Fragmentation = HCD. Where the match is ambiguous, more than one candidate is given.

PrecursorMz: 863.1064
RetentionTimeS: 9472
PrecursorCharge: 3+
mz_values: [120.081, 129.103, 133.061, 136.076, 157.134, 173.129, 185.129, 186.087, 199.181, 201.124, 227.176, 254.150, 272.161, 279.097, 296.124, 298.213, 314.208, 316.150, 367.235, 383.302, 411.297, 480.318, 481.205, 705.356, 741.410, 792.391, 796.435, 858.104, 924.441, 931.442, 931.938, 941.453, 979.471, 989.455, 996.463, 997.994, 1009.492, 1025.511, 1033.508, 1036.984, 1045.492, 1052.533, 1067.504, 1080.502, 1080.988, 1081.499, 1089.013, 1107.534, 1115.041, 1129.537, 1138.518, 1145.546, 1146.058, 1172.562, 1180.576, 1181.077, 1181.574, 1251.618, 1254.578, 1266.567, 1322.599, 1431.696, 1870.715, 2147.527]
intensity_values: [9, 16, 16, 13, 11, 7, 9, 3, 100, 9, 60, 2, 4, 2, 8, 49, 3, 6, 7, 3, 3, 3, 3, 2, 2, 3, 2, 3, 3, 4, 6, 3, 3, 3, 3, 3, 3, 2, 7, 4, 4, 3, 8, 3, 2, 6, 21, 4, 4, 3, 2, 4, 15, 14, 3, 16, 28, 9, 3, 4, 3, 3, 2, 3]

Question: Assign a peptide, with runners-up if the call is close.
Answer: {"LIALSIDSVEDHLAWSKDINAYN": 0.99}

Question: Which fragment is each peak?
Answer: 133.061 y1 +N | 296.124 y2 +Y | 481.205 y4 +NA | 924.441 y8 | 1431.696 y12 | 931.442 y16^2 | 1045.492 y18^2 +ID | 1089.013 y19^2 +S | 1145.546 y20^2 +L | 1181.077 y21^2 +A | 227.176 b2 +LI | 298.213 b3 +A | 411.297 b4 +L | 279.097 y2-NH3 | 1036.984 y18-NH3^2 | 1080.502 y19-NH3^2 | 1172.562 y21-NH3^2 | 480.318 b5-H2O | 199.181 a2 | 383.302 a4 | 157.134 internal IA-CO | 173.129 internal LS-CO | 185.129 internal IA | 186.087 internal NA | 201.124 internal LS | 254.150 internal ALS-H2O | 272.161 internal ALS | 314.208 internal LSI | 316.150 internal SID | 136.076 Y immonium | 931.938 y16^2 M+1 | 1181.574 y21^2 M+1

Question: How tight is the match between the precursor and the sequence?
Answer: The calculated m/z is 863.1061, so the error is +0.3 ppm.